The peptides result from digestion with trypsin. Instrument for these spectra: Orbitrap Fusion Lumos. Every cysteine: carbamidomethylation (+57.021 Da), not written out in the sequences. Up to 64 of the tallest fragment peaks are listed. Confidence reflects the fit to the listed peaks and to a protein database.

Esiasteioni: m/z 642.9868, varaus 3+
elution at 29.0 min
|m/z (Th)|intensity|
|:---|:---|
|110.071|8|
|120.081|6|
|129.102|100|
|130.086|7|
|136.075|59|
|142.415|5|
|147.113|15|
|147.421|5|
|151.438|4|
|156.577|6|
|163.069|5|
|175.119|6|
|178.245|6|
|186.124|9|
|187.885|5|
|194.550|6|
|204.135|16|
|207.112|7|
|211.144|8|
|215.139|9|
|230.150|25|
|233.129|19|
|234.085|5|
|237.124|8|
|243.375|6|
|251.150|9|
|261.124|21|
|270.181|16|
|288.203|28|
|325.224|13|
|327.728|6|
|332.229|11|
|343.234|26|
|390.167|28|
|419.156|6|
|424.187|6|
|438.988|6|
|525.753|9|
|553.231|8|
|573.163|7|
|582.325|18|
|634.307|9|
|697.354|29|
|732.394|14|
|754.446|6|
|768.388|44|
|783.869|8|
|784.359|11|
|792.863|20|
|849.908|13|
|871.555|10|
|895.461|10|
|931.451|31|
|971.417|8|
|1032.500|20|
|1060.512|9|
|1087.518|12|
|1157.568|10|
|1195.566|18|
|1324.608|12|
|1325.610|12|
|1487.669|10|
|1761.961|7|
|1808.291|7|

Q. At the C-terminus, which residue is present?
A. Lysine, i.e. K.

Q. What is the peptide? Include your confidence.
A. TKLPYEYTYADSYKGK, high

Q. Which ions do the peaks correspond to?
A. y(1)-H2O at 129.102 | y(1)-NH3 at 130.086 | Y immonium at 136.075 | y(1) at 147.113 | y(2)-H2O at 186.124 | y(2) at 204.135 | LP internal at 211.144 | b(2) at 230.150 | PY-CO internal at 233.129 | PY internal at 261.124 | b(3)-H2O at 325.224 | y(3) at 332.229 | b(3) at 343.234 | PYE internal at 390.167 | PYEY internal at 553.231 | y(5) at 582.325 | y(6) at 697.354 | b(6) at 732.394 | y(7) at 768.388 | y(13)-NH3^2 at 784.359 | y(13)^2 at 792.863 | b(7) at 895.461 | y(8) at 931.451 | y(9) at 1032.500 | y(10) at 1195.566 | y(11) at 1324.608 | y(11) isotope at 1325.610 | y(12) at 1487.669

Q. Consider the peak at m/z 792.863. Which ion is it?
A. The identity of the m/z 792.863 peak is y(13)^2: the last 13 residues (PYEYTYADSYKGK), charge 2+.

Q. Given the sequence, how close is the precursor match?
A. Theoretical m/z = 642.9876, thus error = -1.3 ppm.

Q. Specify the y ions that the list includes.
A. y1, y2, y3, y5, y6, y7, y8, y9, y10, y11, y12 and y13.

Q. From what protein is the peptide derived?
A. Uncharacterized protein (CLI71_01770, A0A2A6EIA8), residues 157 to 172 (shared; other genes: 8).